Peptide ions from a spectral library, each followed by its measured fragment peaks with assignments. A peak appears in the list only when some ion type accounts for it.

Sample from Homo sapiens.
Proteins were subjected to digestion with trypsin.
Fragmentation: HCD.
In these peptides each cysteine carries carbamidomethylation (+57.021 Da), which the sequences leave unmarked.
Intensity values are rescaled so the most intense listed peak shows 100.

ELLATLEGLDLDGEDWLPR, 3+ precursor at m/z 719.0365
102.055 | 31 a1
143.118 | 23 internal GL-CO
158.093 | 14 y1-NH3
159.092 | 48 Imm-W
171.113 | 19 internal GL
175.119 | 64 y1
183.149 | 10 internal LP-CO
187.071 | 13 internal EG
199.181 | 11 internal LL-CO
201.124 | 44 internal LD-CO
211.145 | 12 internal LP
215.139 | 56 a2
227.176 | 10 internal LL
229.118 | 30 internal LD
243.134 | 33 b2
255.146 | 31 y2-NH3
272.172 | 100 y2
286.140 | 13 internal GLD
300.154 | 13 internal LEG
338.206 | 20 b3-H2O
385.256 | 41 y3
571.337 | 68 y4
623.371 | 11 b6-H2O
686.364 | 41 y5
815.404 | 11 y6
827.450 | 11 b8
872.425 | 68 y7
987.453 | 58 y8
1100.535 | 17 y9
1215.566 | 14 y10
Conf.: 0.99